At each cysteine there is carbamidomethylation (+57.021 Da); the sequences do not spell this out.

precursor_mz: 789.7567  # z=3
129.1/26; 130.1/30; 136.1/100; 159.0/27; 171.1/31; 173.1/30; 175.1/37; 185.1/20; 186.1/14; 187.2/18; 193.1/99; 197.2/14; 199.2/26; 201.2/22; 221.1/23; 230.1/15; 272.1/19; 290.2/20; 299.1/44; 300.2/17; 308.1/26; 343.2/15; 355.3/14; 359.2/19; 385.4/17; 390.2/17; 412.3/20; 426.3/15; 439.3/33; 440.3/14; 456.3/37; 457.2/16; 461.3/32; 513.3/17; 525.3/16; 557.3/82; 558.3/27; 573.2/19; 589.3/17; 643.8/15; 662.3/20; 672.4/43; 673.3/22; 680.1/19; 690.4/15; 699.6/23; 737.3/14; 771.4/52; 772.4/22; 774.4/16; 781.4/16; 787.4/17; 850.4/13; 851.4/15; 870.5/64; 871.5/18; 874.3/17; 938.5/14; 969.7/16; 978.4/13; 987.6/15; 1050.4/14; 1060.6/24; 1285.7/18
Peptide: LGQLLSEDKWDLVVVDTPPSR 0.99
PTMs: none | Cleavages seen: 13 of 20 | From protein: Anion-transporting ATPase (MSMEI_6034, I7GFH8) | Residues: 139-159 | Residues whose order the peaks leave open: L1-G2, S6-D11, P19-S20
Fragment matches: 159.0 = immonium W, 171.1 = b2+, 175.1 = y1+, 299.1 = b3+, 359.2 = y3+, 412.3 = b4+, 439.3 = y4-NH3+, 440.3 = y4-NH3+ M+1, 456.3 = y4+, 457.2 = y4+ M+1, 525.3 = b5+, 557.3 = y5+, 558.3 = y5+ M+1, 672.4 = y6+, 673.3 = y6+ M+1, 771.4 = y7+, 772.4 = y7+ M+1, 870.5 = y8+, 871.5 = y8+ M+1, 969.7 = y9+, 1285.7 = b11+

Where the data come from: The sample analysed here came from Mycolicibacterium smegmatis. Protein cleavage by trypsin. The measurements were made on Orbitrap Fusion. Low-resolution MS/MS; allow 0.5 m/z on fragment masses.